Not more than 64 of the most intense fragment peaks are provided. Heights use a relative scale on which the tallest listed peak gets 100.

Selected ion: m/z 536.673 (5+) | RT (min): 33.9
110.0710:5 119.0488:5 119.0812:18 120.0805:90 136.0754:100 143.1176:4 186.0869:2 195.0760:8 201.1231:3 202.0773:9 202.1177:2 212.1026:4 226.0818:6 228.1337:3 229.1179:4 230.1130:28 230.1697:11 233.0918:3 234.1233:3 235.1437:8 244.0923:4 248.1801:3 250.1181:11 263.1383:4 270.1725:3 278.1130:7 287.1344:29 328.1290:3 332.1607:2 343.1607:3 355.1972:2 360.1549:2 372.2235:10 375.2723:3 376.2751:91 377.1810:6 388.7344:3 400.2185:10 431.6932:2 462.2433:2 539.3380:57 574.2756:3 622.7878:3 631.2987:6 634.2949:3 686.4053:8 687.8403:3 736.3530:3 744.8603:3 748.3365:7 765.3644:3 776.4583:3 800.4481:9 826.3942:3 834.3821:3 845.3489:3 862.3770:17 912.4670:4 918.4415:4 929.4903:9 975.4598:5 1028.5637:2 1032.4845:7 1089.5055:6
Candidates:
#1 TQGLPLNHGDNNLNYVENFYK[TMT6plex] (0.99)
Mods: a TMT 6/10/11-plex tag on K21 | Formula: C117[13C]4H180N31[15N]O37 | Theoretical neutral mass: 2678.3292 Da | Bond coverage: 13 of 20 | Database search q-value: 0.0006 | Observed mass: 2678.329 Da | Order not shown by the fragments: T1-Q2, P5-N11
Peak assignments:
376.28  y1
539.34  y2
270.17  y2++
686.41  y3
800.45  y4
929.49  y5
1028.56  y6
230.11  b2
287.13  b3
400.22  b4
574.28  b11++
631.30  b12++
687.84  b13++
744.86  b14++
826.39  b15++
912.47  y5-NH3
212.10  b2-H2O
622.79  b12-NH3++
736.35  b14-NH3++
202.12  a2
372.22  a4
186.09  int QG
201.12  int VE-CO
226.08  int EN-H2O
228.13  int LN
229.12  int VE
235.14  int YV-CO
244.09  int EN
250.12  int NY-CO
263.14  int YV
278.11  int NY
343.16  int VEN
377.18  int NYV
462.24  int PLNH
634.29  int PLNHGD
110.07  imm. H
120.08  imm. F
136.08  imm. Y
230.17  intact tag

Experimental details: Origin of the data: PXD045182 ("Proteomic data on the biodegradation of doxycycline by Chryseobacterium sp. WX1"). Sample: Chryseobacterium sp. P567. A doxycycline-degrading bacterium, Chryseobacterium sp. WX1, was studied to understand the molecular basis of doxycycline degradation. Cells were grown in triplicate in degradation medium with or without doxycycline (50 mg/L) for 24 h, and proteomes were compared by TMT-labelled quantitative proteomics, with the pooled TMT sample fractionated into 14 runs. Conditions of this sample: strain: WX1; material: cells; time: 24 h; medium: doxycycline degradation medium. The digesting enzyme was trypsin. Mass spectrometer: Orbitrap Exploris 480. Fragmentation method: HCD.